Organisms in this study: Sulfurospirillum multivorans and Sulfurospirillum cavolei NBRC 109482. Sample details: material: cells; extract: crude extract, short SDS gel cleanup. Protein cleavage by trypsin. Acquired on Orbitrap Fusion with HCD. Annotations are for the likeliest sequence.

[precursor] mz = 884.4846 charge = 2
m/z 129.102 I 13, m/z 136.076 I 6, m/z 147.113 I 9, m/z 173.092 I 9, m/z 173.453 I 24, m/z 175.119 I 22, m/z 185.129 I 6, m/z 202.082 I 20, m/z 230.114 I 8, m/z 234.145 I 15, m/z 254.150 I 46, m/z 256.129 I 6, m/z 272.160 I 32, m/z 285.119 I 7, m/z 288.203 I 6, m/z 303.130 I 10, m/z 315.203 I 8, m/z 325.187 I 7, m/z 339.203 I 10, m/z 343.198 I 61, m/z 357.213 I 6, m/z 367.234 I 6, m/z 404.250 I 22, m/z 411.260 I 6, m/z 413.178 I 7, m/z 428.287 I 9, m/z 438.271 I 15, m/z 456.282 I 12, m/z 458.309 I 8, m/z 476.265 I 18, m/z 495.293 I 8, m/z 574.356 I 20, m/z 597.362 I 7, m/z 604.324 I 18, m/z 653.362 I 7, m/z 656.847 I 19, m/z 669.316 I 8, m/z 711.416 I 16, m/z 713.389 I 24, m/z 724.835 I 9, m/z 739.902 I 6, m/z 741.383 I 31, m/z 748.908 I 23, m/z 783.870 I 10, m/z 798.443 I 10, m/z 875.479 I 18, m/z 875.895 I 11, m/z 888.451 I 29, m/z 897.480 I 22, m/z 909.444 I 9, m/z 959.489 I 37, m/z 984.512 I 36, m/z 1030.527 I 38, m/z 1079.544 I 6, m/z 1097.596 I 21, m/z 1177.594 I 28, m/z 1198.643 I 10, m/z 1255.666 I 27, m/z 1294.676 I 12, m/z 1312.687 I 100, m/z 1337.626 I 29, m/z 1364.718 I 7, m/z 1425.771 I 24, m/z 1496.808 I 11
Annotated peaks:
m/z 147.113: y1
m/z 234.145: y2
m/z 404.250: y4
m/z 574.356: y6
m/z 711.416: y7
m/z 897.480: y9
m/z 984.512: y10
m/z 1097.596: y11
m/z 1198.643: y12
m/z 1255.666: y13
m/z 1312.687: y14
m/z 656.847: y14²⁺
m/z 1425.771: y15
m/z 713.389: y15²⁺
m/z 1496.808: y16
m/z 748.908: y16²⁺
m/z 798.443: y17²⁺
m/z 173.092: b2
m/z 272.160: b3
m/z 343.198: b4
m/z 456.282: b5
m/z 1364.718: b15
m/z 129.102: y1-H2O
m/z 1294.676: y14-H2O
m/z 739.902: y16-H2O²⁺
m/z 254.150: b3-H2O
m/z 325.187: b4-H2O
m/z 438.271: b5-H2O
m/z 495.293: b6-H2O
m/z 653.362: b8-H2O
m/z 315.203: a4
m/z 428.287: a5
m/z 875.479: precursor-H2O²⁺
m/z 185.129: internal AL
Matches: {"ATVALGGTLSGEHGIGLSK": 0.99}
Intensity explained: 61%
Cleavages seen: 14 of 18
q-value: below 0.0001
Order not fixed by the main ion series: A1-T2, G11-E12, G14-I15, G16-L17